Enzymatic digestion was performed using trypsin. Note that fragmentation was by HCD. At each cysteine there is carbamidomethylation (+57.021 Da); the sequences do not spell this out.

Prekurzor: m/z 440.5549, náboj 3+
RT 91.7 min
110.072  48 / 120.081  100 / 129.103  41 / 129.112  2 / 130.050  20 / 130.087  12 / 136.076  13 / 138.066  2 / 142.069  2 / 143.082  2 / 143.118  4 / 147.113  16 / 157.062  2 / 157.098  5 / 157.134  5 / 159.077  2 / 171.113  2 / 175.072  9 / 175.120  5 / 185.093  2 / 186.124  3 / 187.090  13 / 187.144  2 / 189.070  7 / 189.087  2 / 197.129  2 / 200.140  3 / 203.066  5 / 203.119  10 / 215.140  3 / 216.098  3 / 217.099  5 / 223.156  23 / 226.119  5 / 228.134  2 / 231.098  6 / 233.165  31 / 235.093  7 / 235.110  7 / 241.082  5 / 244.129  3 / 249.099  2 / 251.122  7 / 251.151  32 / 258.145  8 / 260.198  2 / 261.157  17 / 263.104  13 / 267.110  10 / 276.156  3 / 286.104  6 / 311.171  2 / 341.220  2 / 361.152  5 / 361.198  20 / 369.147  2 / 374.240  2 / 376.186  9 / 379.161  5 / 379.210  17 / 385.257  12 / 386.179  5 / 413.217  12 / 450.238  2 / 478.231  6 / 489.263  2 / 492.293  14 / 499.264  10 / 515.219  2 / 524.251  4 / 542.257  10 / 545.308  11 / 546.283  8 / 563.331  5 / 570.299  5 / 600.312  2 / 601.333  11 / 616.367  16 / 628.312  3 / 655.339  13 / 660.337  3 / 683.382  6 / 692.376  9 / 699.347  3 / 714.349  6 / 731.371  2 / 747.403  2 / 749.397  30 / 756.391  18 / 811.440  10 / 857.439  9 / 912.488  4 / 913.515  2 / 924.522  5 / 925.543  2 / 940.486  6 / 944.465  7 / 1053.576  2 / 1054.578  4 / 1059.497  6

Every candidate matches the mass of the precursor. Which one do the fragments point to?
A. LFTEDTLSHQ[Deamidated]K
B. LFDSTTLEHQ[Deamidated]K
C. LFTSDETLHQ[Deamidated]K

B; LFDSTTLEHQ[Deamidated]K. Count of matched b and y ions: 5 for A, 11 for B and 6 for C.

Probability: 99%
Identified fragments:
immonium F 120.081
immonium H 110.072
y1-H2O 129.103
a2 233.165
y6 756.391
b2 261.157
y1 147.113
y5 655.339
y1-NH3 130.087
y3 413.217
y4 542.257
y7 857.439
b3 376.186
y2-H2O 258.145
y8 944.465
y9 1059.497
y4-H2O 524.251
y2 276.156